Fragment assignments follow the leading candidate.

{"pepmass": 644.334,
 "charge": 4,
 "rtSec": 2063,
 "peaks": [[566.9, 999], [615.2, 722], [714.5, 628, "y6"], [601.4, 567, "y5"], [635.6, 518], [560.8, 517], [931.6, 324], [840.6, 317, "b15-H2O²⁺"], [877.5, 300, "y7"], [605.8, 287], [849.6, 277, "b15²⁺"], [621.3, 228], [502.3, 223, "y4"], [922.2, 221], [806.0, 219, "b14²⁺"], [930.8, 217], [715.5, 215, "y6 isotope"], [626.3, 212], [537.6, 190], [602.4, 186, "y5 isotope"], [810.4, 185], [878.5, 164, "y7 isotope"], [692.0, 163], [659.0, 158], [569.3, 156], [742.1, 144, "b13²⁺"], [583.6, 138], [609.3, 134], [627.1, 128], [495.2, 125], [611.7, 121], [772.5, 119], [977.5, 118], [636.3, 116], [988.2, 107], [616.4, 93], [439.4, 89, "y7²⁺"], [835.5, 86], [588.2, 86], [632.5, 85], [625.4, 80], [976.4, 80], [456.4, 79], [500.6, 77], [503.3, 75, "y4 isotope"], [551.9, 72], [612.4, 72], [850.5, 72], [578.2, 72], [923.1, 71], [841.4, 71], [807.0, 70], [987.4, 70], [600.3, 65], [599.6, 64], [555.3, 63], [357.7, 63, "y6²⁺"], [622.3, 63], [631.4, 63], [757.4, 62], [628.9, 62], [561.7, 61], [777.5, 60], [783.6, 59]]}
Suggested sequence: IIHINTTHNSFGM[Oxidation]QSYIVNQLK, 98%
Modifications: oxidation on M13; Share of listed intensity explained: 30%; Backbone bonds with an ion: 6 of 21; Residues the ladder does not order: I1-M13, N19-K22

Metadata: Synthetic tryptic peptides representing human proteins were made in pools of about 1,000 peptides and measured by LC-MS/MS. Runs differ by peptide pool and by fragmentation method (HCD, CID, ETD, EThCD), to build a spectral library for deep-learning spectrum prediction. Synthetic tryptic peptide pools, 1 h LC gradient, Orbitrap Fusion Lumos, DDA with HCD, ion trap CID, ETD fragmentation methods. Experimental condition: run type: standard; material: synthetic tryptic peptide pool. Fragmentation by CID. Fragment tolerance: 0.5 m/z. These are synthetic peptides, not a digest.